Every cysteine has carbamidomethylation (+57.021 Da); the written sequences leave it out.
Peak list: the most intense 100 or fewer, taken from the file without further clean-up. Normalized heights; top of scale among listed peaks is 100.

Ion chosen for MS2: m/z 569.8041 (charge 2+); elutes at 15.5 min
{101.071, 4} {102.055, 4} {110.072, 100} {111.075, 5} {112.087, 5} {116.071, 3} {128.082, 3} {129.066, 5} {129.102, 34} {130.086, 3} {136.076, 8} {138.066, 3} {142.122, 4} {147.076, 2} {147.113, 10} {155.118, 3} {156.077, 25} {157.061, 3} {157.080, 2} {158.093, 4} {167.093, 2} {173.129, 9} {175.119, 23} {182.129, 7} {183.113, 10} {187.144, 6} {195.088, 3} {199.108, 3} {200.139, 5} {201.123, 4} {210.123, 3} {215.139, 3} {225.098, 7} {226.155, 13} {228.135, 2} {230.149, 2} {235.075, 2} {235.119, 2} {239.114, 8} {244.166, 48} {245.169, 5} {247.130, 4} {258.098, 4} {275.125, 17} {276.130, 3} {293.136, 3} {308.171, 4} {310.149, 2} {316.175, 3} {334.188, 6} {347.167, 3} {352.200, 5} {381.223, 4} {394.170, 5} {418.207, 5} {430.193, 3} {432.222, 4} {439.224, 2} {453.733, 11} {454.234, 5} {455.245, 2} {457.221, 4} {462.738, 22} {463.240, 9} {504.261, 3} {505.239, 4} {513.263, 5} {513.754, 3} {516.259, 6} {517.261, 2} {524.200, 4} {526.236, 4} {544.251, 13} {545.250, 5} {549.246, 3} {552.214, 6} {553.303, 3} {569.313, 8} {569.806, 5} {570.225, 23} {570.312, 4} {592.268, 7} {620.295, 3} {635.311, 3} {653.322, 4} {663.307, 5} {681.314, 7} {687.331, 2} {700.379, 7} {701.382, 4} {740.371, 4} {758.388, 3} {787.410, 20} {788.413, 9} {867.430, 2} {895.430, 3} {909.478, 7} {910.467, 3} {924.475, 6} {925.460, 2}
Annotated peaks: 147.113 (y1), 244.166 (y2), 381.223 (y3), 553.303 (y5), 700.379 (y6), 787.410 (y7), 924.475 (y8), 462.738 (y8^2), 513.263 (y9^2), 215.139 (b2), 352.200 (b3), 439.224 (b4), 758.388 (b7), 895.430 (b8), 129.102 (y1-18), 130.086 (y1-17), 226.155 (y2-18), 453.733 (y8-18^2), 504.261 (y9-18^2), 334.188 (b3-18), 740.371 (b7-18), 187.144 (a2), 569.806 (precursor^2), 225.098 (int. HS), 235.119 (int. HP), 239.114 (int. TH), 310.149 (int. TAH), 457.221 (int. FTAH), 110.072 (imm. H), 111.075 (imm. H 13C), 245.169 (y2 13C), 454.234 (y8-18^2 13C), 463.240 (y8^2 13C), 570.312 (precursor^2 13C), 701.382 (y6 13C), 788.413 (y7 13C)
Leading candidate: LTHSFTAHPK
Assignment confidence: 0.99
Also possible: none in contention
Mods: none
Elemental formula: C52H79N15O14
Precursor mass error: +0.5 ppm
Bond coverage: 8 of 9
Measured neutral mass: 1137.594 Da

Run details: The sample comes from Arabidopsis thaliana. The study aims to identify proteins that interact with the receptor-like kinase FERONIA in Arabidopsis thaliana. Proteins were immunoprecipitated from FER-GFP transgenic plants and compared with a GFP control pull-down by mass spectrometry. Peptides were generated by digestion with trypsin. Note that the data were acquired on Q Exactive HF-X with HCD fragmentation.